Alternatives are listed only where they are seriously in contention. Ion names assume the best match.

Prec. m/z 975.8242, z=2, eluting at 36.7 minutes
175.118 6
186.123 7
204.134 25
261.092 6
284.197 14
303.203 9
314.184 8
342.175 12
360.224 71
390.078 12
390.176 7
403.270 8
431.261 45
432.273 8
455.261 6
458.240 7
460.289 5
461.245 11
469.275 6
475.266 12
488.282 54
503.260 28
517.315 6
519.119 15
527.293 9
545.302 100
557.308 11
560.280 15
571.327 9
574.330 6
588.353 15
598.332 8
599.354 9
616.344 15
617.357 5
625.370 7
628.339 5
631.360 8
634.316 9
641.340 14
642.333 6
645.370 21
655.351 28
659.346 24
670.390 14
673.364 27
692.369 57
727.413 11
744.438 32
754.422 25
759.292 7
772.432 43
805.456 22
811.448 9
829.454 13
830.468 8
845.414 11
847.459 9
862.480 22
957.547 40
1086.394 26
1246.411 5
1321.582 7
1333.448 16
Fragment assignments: 175.118 y1 +R | 759.292 y5 | 1086.394 y8 +PDD | 1246.411 y9 +C(cam) | 1333.448 y10 +S | 390.078 b3 +C(pyrocam)DM | 519.119 b4 +E
First choice: C(pyrocam)DMEVSC(cam)PDDYTC(cam)C(cam)R
Probability correct: 35%
Measured neutral mass: 1949.634 Da

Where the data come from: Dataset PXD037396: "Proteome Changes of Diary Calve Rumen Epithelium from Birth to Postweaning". The sample was obtained from Bos taurus. Conditions of this sample: strain: Holstein; material: rumen epithelium. Cleaved with trypsin. Instrument = Q Exactive HF; fragmentation = HCD.